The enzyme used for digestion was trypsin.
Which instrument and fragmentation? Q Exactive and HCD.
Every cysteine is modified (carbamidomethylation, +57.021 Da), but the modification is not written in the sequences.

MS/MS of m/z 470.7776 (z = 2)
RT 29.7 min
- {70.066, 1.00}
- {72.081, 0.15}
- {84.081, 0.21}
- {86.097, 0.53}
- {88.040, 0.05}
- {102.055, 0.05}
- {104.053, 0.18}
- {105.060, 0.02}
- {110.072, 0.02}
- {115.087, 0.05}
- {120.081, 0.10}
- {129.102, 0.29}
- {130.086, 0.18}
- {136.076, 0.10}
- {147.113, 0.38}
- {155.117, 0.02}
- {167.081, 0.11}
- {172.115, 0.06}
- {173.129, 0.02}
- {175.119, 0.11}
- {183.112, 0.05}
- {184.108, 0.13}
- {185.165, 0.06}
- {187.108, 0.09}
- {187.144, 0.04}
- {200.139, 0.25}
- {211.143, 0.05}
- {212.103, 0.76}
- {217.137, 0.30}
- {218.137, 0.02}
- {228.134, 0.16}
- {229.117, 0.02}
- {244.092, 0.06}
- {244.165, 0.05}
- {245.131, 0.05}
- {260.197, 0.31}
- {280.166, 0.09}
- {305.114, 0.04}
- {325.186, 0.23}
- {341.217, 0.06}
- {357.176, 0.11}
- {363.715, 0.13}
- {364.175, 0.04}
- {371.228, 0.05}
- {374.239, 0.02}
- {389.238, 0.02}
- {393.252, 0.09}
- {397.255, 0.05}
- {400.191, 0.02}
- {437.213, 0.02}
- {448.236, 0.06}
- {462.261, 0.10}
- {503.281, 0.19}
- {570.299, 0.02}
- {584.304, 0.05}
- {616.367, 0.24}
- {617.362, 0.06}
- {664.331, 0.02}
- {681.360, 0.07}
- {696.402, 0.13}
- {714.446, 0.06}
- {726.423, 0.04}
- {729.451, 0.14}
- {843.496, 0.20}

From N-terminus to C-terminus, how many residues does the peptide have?
Number of residues: 8.

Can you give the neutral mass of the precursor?
Neutral mass: 939.541 Da; formula: (m/z − 1.00728) × 2.

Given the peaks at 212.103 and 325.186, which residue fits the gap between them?
Measured gap 113.083 versus residue mass 113.084: a match to leucine or isoleucine (L/I).

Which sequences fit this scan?
PNIINEIK
Confidence: 99%

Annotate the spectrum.
ion	m/z
y1	147.113
y2	260.197
y3	389.238
y4	503.281
y5	616.367
y6	729.451
y7	843.496
b2	212.103
b3	325.186
b6	681.360
y1-H2O	129.102
y1-NH3	130.086
y3-H2O	371.228
b6-NH3	664.331
a2	184.108
precursor-NH3²⁺	462.261
internal NI-CO	200.139
internal NI	228.134
internal NE	244.092
internal NII	341.217
internal INE	357.176
immonium P	70.066
immonium K-NH3	84.081
immonium L/I	86.097
immonium E	102.055